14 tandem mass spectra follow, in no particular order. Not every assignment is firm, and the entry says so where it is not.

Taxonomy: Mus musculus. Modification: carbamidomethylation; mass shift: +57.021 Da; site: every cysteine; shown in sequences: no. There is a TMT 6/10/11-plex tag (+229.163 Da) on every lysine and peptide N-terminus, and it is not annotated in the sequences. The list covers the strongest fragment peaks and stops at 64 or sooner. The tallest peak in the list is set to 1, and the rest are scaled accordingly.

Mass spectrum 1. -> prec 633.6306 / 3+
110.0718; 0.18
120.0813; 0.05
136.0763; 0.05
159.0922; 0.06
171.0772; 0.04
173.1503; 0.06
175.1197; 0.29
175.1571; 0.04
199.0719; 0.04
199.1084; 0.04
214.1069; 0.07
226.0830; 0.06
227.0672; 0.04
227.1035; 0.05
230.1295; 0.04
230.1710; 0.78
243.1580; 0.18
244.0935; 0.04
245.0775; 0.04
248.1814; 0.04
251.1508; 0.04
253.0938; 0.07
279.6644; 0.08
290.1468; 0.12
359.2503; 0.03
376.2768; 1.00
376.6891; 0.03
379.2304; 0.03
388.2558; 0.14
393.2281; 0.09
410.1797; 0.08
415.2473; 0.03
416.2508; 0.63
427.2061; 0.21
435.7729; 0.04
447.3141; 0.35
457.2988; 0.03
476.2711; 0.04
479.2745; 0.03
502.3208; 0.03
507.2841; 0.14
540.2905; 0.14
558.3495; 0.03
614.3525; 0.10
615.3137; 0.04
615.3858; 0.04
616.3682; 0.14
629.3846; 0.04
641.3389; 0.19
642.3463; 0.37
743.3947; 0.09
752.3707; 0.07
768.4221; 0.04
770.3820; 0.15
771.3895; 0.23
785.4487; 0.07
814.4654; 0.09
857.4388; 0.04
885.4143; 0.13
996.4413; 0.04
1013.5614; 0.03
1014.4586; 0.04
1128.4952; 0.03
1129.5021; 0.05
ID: WPEENEN[+0.9840]ETLHN[+0.9840]R
Match probability: 0.99
Monoisotopic mass: 1897.8645 Da | Mass error: +2.9 ppm | Precursor neutral mass: 1897.870 Da
Matched peaks:
y1	175.1197
y2	290.1468
y3	427.2061
y3++	214.1069
y4	540.2905
y5	641.3389
y6	770.3820
y9	1128.4952
b1	416.2508
b3	642.3463
b4	771.3895
b7	1129.5021
y3-NH3	410.1797
y6-H2O	752.3707
y6-H2O++	376.6891
a1	388.2558
a3	614.3525
a4	743.3947
int PE-CO	199.1084
int EN-H2O	226.0830
int EN[+0.9840]-H2O	227.0672
int PE	227.1035
int EN	244.0935
int EN[+0.9840]	245.0775
int LH	251.1508
int HN[+0.9840]	253.0938
imm H	110.0718
imm W	159.0922
whole tag	230.1710

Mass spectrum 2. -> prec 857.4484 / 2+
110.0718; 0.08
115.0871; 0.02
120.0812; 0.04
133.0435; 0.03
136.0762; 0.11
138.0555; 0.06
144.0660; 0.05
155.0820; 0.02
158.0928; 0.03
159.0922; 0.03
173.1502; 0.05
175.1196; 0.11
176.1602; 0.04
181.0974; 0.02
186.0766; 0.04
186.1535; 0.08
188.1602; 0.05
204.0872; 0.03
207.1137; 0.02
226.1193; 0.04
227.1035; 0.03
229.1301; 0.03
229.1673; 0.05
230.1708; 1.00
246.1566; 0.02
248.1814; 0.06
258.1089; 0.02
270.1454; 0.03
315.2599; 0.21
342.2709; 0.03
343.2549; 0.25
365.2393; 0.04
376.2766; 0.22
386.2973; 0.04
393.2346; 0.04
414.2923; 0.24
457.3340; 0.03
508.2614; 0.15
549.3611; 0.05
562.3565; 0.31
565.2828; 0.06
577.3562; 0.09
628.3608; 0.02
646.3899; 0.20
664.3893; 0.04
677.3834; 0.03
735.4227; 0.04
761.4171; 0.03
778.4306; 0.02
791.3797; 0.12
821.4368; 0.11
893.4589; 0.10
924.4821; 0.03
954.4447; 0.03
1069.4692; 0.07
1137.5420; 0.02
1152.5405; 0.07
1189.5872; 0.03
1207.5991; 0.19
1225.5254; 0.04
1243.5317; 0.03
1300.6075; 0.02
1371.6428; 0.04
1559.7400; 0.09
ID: IAYSNN[+0.9840]GSDWK
Match probability: 0.98
Monoisotopic mass: 1712.8775 Da | Mass error: +2.7 ppm | Precursor neutral mass: 1712.882 Da
Matched peaks:
y1	376.2766
y2	562.3565
y3	677.3834
y5	821.4368
y8	1137.5420
y9	1300.6075
y10	1371.6428
b1	343.2549
b2	414.2923
b3	577.3562
b4	664.3893
b5	778.4306
b6	893.4589
b9	1152.5405
a1	315.2599
a2	386.2973
a3	549.3611
imm Y	136.0762
imm W	159.0922
whole tag	230.1708

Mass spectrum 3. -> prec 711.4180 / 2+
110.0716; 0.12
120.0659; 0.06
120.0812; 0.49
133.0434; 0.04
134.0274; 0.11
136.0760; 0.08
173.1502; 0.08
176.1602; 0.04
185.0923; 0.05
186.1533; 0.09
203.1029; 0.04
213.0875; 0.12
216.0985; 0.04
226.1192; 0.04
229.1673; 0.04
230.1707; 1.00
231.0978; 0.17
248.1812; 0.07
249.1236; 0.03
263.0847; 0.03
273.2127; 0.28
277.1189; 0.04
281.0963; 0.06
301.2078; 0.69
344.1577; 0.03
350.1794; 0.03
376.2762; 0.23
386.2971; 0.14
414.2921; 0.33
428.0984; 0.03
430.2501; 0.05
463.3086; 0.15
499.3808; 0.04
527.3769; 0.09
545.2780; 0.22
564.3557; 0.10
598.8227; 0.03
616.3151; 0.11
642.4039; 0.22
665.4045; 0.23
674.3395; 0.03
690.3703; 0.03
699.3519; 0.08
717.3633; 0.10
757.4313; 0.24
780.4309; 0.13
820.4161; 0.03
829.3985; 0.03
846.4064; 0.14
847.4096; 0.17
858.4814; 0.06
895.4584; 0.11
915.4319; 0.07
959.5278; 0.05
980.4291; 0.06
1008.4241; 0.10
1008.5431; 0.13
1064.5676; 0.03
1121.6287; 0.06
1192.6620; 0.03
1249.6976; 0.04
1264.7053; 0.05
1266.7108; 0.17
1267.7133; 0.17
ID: AILDN[+0.9840]TTSK
Match probability: 0.99
Monoisotopic mass: 1420.8179 Da | Mass error: +2.5 ppm | Precursor neutral mass: 1420.821 Da
Matched peaks:
y1	376.2762
y2	463.3086
y3	564.3557
y4	665.4045
y5	780.4309
y6	895.4584
y7	1008.5431
y8	1121.6287
b1	301.2078
b2	414.2921
b3	527.3769
b4	642.4039
b5	757.4313
b6	858.4814
b7	959.5278
a1	273.2127
a2	386.2971
a3	499.3808
int TT-H2O	185.0923
int TT	203.1029
whole tag	230.1707

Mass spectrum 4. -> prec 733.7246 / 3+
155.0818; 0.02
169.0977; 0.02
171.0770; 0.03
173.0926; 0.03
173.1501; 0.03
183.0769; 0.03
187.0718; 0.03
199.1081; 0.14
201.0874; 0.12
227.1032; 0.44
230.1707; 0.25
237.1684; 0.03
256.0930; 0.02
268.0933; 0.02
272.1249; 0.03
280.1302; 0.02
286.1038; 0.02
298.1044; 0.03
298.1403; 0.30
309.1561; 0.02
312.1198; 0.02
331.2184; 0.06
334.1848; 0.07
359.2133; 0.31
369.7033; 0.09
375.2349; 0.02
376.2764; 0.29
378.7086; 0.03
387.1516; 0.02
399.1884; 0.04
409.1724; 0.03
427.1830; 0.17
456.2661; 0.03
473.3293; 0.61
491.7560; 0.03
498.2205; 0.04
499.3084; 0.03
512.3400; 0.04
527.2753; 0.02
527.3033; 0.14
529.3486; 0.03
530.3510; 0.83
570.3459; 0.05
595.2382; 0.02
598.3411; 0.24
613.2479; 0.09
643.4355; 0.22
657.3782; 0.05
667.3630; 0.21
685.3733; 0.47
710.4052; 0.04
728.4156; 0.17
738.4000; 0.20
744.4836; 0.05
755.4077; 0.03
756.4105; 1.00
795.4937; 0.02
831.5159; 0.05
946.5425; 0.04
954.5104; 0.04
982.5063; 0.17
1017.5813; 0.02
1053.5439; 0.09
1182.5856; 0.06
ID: EPAASAPEAQ[+0.9840]AN[+0.9840]STLGPK
Match probability: 0.99
Monoisotopic mass: 2198.1472 Da | Mass error: +2.1 ppm | Precursor neutral mass: 2198.152 Da
Matched peaks:
y1	376.2764
y2	473.3293
y2++	237.1684
y3	530.3510
y4	643.4355
y5	744.4836
y6	831.5159
y7	946.5425
y8	1017.5813
b1	359.2133
b2	456.2661
b3	527.3033
b4	598.3411
b5	685.3733
b6	756.4105
b8	982.5063
b9	1053.5439
b10	1182.5856
y3-H2O	512.3400
b5-H2O	667.3630
b6-H2O	738.4000
a1	331.2184
a3	499.3084
a4	570.3459
a5	657.3782
a6	728.4156
a8	954.5104
int GP	155.0818
int PA	169.0977
int EA-CO	173.0926
int EA-H2O	183.0769
int AN[+0.9840]	187.0718
int PE-CO	199.1081
int EA	201.0874
int PE	227.1032
int AQ[+0.9840]A	272.1249
int APE-H2O	280.1302
int APE	298.1403
int AQ[+0.9840]AN[+0.9840]	387.1516
int PEAQ[+0.9840]	427.1830
int PEAQ[+0.9840]A	498.2205
int PEAQ[+0.9840]AN[+0.9840]	613.2479
whole tag	230.1707

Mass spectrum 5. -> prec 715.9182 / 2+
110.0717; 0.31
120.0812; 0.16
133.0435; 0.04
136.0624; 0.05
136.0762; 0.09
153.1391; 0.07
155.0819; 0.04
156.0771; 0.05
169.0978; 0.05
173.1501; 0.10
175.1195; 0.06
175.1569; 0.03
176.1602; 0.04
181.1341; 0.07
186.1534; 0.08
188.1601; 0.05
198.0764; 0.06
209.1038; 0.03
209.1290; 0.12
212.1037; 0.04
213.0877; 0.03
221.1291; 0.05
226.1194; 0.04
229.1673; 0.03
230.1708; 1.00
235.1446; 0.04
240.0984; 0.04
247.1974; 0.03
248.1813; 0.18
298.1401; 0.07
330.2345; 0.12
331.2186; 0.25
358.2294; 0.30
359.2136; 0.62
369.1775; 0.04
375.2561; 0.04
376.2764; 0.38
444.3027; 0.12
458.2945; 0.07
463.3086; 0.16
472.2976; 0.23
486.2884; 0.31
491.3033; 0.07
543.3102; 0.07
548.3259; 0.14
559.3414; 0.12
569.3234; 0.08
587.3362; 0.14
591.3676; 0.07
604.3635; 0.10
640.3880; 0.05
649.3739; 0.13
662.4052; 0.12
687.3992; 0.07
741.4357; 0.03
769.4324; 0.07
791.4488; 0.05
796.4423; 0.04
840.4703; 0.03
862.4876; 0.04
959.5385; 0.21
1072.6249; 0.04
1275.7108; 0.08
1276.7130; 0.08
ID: Q[+0.9840]IPRN[+0.9840]QSK
Match probability: 0.80
Other contenders: Q[+0.9840]IPRNQ[+0.9840]SK (confidence 0.05)
These differ only in where the modification sits.
Precursor neutral mass: 1429.822 Da
Matched peaks, taking the likeliest candidate:
y1	376.2764
y2	463.3086
y3	591.3676
y5	862.4876
y7	1072.6249
b1	359.2136
b2	472.2976
a1	331.2186
a2	444.3027
whole tag	230.1708

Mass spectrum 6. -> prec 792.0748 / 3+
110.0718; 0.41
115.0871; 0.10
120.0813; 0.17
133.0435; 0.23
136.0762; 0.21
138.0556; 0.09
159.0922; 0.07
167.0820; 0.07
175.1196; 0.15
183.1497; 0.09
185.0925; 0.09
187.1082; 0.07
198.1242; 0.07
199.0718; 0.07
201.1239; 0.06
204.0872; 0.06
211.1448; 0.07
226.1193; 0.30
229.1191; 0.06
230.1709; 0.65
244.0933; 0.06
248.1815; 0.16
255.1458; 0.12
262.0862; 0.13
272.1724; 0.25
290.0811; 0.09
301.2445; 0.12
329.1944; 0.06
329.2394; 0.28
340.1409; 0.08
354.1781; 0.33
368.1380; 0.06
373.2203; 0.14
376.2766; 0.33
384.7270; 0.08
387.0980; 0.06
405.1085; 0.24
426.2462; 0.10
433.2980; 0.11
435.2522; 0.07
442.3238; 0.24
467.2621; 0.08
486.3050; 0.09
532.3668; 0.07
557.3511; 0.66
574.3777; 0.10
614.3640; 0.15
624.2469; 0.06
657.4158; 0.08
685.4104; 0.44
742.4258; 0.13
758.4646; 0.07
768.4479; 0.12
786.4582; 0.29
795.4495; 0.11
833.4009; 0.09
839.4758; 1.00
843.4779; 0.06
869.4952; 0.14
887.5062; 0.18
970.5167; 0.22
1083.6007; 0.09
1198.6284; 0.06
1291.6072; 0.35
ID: VIN[+0.9840]QTTCEDLMPQQITPR
Match probability: 0.98
Monoisotopic mass: 2373.1871 Da | Mass error: +6.5 ppm | Precursor neutral mass: 2373.203 Da
Matched peaks:
y1	175.1196
y2	272.1724
y3	373.2203
y4	486.3050
y5	614.3640
y6	742.4258
y7	839.4758
y8	970.5167
y9	1083.6007
y10	1198.6284
b1	329.2394
b2	442.3238
b3	557.3511
b4	685.4104
b5	786.4582
b6	887.5062
b9	1291.6072
y2-NH3	255.1458
b5-H2O	768.4479
b6-H2O	869.4952
a1	301.2445
a4	657.4158
a5	758.4646
int PQ-CO	198.1242
int IN[+0.9840]-CO	201.1239
int PQ	226.1193
int IN[+0.9840]	229.1191
int N[+0.9840]Q	244.0933
int TC	262.0862
int CE	290.0811
int PQQ	354.1781
int CED-H2O	387.0980
int CED	405.1085
int PQQI	467.2621
imm C(cam)	133.0435
whole tag	230.1709

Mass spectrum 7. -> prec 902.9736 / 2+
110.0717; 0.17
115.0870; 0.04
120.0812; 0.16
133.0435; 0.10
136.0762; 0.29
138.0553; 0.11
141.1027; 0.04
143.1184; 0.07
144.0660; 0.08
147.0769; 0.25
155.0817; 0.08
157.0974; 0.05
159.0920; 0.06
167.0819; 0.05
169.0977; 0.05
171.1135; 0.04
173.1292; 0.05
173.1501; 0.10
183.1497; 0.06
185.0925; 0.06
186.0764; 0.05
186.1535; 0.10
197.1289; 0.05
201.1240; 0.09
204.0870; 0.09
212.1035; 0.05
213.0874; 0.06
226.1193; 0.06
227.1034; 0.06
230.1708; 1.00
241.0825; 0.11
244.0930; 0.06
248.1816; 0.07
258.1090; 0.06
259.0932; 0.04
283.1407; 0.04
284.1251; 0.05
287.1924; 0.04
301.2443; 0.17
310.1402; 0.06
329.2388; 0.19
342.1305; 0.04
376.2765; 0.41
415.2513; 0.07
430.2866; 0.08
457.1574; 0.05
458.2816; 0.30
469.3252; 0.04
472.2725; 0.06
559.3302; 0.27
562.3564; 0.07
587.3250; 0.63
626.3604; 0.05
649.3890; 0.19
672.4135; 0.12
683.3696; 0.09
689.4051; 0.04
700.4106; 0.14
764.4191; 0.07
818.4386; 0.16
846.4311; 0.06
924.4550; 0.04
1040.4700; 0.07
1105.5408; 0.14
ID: VEEIPEN[+0.9840]DSWK
Match probability: 0.99
Monoisotopic mass: 1803.9296 Da | Mass error: +1.7 ppm | Precursor neutral mass: 1803.933 Da
Matched peaks:
y1	376.2765
y2	562.3564
y3	649.3890
y4	764.4191
y7	1105.5408
b1	329.2388
b2	458.2816
b3	587.3250
b4	700.4106
a1	301.2443
a2	430.2866
a3	559.3302
a4	672.4135
int PEN[+0.9840]	342.1305
int PEN[+0.9840]D	457.1574
imm W	159.0920
whole tag	230.1708

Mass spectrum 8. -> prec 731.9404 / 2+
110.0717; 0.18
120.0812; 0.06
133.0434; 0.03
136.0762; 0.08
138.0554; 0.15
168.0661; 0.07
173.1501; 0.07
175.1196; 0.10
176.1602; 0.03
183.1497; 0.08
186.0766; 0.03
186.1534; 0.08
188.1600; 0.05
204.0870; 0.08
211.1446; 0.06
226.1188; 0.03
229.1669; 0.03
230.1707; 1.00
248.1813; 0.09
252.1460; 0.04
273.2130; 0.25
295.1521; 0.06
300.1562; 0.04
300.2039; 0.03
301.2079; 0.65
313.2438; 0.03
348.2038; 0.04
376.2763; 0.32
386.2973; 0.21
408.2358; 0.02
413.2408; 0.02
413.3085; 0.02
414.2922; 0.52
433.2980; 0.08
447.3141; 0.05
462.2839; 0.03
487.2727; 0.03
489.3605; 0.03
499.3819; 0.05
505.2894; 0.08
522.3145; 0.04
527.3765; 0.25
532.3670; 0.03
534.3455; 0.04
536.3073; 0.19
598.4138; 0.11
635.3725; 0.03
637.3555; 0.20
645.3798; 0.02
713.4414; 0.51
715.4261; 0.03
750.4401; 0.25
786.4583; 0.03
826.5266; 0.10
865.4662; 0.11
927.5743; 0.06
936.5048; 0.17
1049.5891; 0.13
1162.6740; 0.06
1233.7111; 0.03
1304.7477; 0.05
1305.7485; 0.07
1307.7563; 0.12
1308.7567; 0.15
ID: AIIAN[+0.9840]LTCK
Match probability: 0.99
Monoisotopic mass: 1461.8631 Da | Mass error: +2.2 ppm | Precursor neutral mass: 1461.866 Da
Matched peaks:
y1	376.2763
y2	536.3073
y3	637.3555
y4	750.4401
y5	865.4662
y6	936.5048
y7	1049.5891
y8	1162.6740
b1	301.2079
b2	414.2922
b3	527.3765
b4	598.4138
b5	713.4414
b6	826.5266
b7	927.5743
a1	273.2130
a2	386.2973
a3	499.3819
int IAN[+0.9840]	300.1562
int IIAN[+0.9840]	413.2408
imm C(cam)	133.0434
whole tag	230.1707

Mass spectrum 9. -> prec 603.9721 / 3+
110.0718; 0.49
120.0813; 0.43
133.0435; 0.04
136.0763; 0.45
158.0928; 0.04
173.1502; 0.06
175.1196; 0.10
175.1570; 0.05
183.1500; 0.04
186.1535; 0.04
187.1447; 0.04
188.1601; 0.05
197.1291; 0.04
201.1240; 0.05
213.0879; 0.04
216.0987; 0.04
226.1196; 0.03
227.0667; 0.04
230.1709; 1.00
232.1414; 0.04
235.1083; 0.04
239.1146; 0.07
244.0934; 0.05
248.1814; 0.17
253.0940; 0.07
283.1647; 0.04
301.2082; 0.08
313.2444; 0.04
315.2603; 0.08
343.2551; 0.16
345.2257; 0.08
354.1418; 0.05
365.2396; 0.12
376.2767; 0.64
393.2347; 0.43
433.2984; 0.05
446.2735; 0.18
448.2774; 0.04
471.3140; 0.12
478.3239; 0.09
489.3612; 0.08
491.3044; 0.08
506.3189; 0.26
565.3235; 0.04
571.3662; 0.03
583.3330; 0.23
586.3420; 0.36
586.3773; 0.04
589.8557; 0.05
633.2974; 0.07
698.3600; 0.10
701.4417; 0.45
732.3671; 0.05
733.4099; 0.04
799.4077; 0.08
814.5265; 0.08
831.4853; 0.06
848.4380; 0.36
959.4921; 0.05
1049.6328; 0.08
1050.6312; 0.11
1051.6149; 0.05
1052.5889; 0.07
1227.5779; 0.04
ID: IQDFN[+0.9840]YTDHTLGR
Match probability: 0.99
Monoisotopic mass: 1808.8896 Da | Mass error: +2.7 ppm | Precursor neutral mass: 1808.894 Da
Matched peaks:
y1	175.1196
y2	232.1414
y3	345.2257
y4	446.2735
y5	583.3330
y6	698.3600
y7	799.4077
b1	343.2551
b2	471.3140
b3	586.3420
b4	733.4099
b5	848.4380
b8	1227.5779
y1-NH3	158.0928
y5-H2O	565.3235
y5-H2O++	283.1647
a1	315.2603
int QD-CO	216.0987
int HT	239.1146
int QD	244.0934
int DH	253.0940
int TDH	354.1418
imm H	110.0718
imm F	120.0813
imm Y	136.0763
whole tag	230.1709

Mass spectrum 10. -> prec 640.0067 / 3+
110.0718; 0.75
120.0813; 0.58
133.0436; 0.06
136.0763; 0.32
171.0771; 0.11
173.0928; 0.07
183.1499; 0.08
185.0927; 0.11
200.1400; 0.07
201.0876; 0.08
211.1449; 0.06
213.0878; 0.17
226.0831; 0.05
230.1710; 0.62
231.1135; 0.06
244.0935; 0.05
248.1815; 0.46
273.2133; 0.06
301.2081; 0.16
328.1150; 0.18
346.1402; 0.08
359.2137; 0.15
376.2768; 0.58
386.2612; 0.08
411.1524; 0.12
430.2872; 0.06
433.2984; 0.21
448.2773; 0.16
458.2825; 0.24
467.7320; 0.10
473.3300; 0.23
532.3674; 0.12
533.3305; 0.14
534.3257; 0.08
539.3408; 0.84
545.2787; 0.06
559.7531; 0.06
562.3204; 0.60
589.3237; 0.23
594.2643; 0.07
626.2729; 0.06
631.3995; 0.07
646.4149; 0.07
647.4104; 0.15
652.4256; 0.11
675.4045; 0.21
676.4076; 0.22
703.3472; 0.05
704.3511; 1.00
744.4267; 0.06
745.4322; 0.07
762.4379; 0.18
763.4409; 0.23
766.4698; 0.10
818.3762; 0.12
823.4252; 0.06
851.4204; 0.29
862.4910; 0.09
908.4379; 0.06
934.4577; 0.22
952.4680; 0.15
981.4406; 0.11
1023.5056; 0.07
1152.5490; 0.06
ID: EVMN[+0.9840]FTAENIYK
Match probability: 0.99
Monoisotopic mass: 1916.9959 Da | Mass error: +1.2 ppm | Precursor neutral mass: 1916.998 Da
Matched peaks:
y1	376.2768
y2	539.3408
y3	652.4256
y4	766.4698
b1	359.2137
b2	458.2825
b3	589.3237
b4	704.3511
b5	851.4204
b6	952.4680
b7	1023.5056
b8	1152.5490
b6-H2O	934.4577
a2	430.2872
a5	823.4252
int TA	173.0928
int AE	201.0876
int EN-H2O	226.0831
int VM	231.1135
int EN	244.0935
int VMN[+0.9840]	346.1402
imm F	120.0813
imm Y	136.0763
whole tag	230.1710

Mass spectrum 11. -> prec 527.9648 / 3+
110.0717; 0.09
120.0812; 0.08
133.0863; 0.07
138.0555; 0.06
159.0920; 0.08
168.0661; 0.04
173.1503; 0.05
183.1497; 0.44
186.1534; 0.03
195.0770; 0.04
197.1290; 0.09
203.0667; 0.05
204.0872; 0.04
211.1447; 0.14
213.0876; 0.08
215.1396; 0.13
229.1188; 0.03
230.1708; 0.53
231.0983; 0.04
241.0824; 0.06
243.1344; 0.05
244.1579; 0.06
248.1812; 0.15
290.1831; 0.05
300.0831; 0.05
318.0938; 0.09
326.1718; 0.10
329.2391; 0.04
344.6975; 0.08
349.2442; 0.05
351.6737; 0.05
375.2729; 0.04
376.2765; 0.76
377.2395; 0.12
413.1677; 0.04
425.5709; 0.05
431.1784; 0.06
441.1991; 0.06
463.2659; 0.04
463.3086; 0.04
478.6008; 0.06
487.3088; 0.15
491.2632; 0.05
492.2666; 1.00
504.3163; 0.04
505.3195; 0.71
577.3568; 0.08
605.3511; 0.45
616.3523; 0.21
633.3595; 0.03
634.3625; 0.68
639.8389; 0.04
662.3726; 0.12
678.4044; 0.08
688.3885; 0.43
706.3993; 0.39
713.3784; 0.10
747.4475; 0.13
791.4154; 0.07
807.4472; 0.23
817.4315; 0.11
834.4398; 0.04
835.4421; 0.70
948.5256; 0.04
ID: SFLEELEQ[+0.9840]K
Match probability: 0.99
Monoisotopic mass: 1580.8703 Da | Mass error: +1.4 ppm | Precursor neutral mass: 1580.873 Da
Matched peaks:
y1	376.2765
y2	505.3195
y3	634.3625
y4	747.4475
b3	577.3568
b4	706.3993
b5	835.4421
b6	948.5256
y2-H2O	487.3088
y3-H2O	616.3523
b4-H2O	688.3885
b5-H2O	817.4315
a4	678.4044
a5	807.4472
int LE-CO	215.1396
int LE	243.1344
imm F	120.0812
whole tag	230.1708

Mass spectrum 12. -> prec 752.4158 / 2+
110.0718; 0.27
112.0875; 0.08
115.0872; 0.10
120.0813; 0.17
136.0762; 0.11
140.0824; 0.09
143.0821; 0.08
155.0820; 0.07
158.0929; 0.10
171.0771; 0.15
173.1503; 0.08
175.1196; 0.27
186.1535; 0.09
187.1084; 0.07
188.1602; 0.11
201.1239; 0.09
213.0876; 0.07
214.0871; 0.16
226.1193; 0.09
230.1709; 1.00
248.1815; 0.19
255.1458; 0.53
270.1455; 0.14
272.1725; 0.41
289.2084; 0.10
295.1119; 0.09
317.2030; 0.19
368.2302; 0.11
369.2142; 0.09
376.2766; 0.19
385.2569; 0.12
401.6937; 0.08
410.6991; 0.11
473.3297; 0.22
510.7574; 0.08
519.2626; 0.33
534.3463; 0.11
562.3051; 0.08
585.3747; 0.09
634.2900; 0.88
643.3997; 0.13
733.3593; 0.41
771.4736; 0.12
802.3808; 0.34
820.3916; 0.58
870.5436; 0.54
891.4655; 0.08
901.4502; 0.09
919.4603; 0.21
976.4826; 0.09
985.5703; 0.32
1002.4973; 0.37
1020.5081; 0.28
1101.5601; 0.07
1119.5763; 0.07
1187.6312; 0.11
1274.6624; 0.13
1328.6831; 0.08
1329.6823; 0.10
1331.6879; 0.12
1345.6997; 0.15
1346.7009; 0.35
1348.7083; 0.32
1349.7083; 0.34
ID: SSDN[+0.9840]VSVTVLPR
Match probability: 0.99
Monoisotopic mass: 1502.8143 Da | Mass error: +1.8 ppm | Precursor neutral mass: 1502.817 Da
Matched peaks:
y1	175.1196
y2	272.1725
y3	385.2569
y5	585.3747
y7	771.4736
y8	870.5436
y9	985.5703
y11	1187.6312
b1	317.2030
b3	519.2626
b4	634.2900
b5	733.3593
b6	820.3916
b7	919.4603
b8	1020.5081
b9	1119.5763
y1-NH3	158.0929
y2-NH3	255.1458
y3-NH3	368.2302
b6-H2O	802.3808
b7-H2O	901.4502
b8-H2O	1002.4973
b9-H2O	1101.5601
a1	289.2084
a7	891.4655
int VS	187.1084
int VT	201.1239
imm R-NH3	112.0875
whole tag	230.1709

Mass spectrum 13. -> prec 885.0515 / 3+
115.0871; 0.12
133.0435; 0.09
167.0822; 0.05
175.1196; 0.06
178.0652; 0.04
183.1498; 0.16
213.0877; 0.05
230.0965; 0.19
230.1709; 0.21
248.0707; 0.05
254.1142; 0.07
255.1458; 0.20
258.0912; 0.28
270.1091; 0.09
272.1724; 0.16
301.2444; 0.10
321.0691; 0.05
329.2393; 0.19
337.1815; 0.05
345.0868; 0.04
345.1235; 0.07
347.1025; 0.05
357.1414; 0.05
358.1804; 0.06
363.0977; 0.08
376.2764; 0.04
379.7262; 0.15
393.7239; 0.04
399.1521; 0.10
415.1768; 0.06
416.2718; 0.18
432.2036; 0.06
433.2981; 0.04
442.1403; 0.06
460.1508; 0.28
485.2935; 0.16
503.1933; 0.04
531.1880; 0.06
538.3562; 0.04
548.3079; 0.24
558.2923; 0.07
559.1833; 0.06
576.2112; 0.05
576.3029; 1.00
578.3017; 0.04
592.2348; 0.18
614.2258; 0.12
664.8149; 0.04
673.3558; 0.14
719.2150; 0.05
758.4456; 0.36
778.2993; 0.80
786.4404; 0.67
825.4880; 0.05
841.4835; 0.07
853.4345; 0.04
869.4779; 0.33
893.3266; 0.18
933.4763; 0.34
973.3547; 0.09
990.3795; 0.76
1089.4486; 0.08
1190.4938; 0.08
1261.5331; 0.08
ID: VSCPIM[+15.9949]PCSN[+0.9840]ATVPDGECCPR
Match probability: 0.98
Monoisotopic mass: 2652.1313 Da | Mass error: +0.5 ppm | Precursor neutral mass: 2652.133 Da
Matched peaks:
y1	175.1196
y2	272.1724
y3	432.2036
y4	592.2348
y6	778.2993
y7	893.3266
y8	990.3795
y9	1089.4486
y10	1190.4938
y11	1261.5331
b1	329.2393
b2	416.2718
b3	576.3029
b4	673.3558
b5	786.4404
b6	933.4763
y2-NH3	255.1458
y3-NH3	415.1768
y8-NH3	973.3547
b3-H2O	558.2923
b6-CH4SO	869.4779
a1	301.2444
a3	548.3079
a5	758.4456
int PD	213.0877
int CP-CO	230.0965
int SC	248.0707
int CP	258.0912
int PDG	270.1091
int CC	321.0691
int CSN[+0.9840]-H2O	345.0868
int SCP	345.1235
int GEC	347.1025
int PIM[+15.9949]	358.1804
int CSN[+0.9840]	363.0977
int PDGE	399.1521
int PCSN[+0.9840]	460.1508
int PCSN[+0.9840]A	531.1880
int PDGEC	559.1833
int PDGECC	719.2150
imm C(cam)	133.0435
whole tag	230.1709

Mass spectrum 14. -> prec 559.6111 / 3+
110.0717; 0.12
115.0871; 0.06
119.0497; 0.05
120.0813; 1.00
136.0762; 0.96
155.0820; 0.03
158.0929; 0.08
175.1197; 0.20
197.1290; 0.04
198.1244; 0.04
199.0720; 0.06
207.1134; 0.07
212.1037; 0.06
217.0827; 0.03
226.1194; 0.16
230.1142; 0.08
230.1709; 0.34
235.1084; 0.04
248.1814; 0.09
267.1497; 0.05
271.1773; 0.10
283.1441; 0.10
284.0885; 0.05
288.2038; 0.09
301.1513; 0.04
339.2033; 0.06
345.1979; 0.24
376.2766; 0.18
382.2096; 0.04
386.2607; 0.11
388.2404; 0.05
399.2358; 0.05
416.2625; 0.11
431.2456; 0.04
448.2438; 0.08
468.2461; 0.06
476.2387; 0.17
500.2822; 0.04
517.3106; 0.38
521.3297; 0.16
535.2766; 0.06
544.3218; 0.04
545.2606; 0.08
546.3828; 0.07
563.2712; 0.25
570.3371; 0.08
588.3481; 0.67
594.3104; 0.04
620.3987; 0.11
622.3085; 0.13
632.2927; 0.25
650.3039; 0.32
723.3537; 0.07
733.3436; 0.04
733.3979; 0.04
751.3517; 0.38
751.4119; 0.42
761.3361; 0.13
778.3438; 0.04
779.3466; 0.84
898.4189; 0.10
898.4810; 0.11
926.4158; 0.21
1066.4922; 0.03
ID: N[+0.9840]MSSEFYATQLR
Match probability: 0.99
Monoisotopic mass: 1675.8079 Da | Mass error: +2.1 ppm | Precursor neutral mass: 1675.811 Da
Matched peaks:
y1	175.1197
y2	288.2038
y3	416.2625
y4	517.3106
y5	588.3481
y6	751.4119
y7	898.4810
b1	345.1979
b2	476.2387
b3	563.2712
b4	650.3039
b5	779.3466
b6	926.4158
y1-NH3	158.0929
y2-NH3	271.1773
y3-NH3	399.2358
y4-NH3	500.2822
y5-H2O	570.3371
y6-H2O	733.3979
b3-H2O	545.2606
b4-H2O	632.2927
b5-H2O	761.3361
a2	448.2438
a3	535.2766
a4	622.3085
a5	751.3517
a6	898.4189
int SE-H2O	199.0720
int YA-CO	207.1134
int TQ-H2O	212.1037
int SE	217.0827
int TQ	230.1142
int YA	235.1084
int ATQ-H2O	283.1441
int ATQ	301.1513
imm F	120.0813
imm Y	136.0762
whole tag	230.1709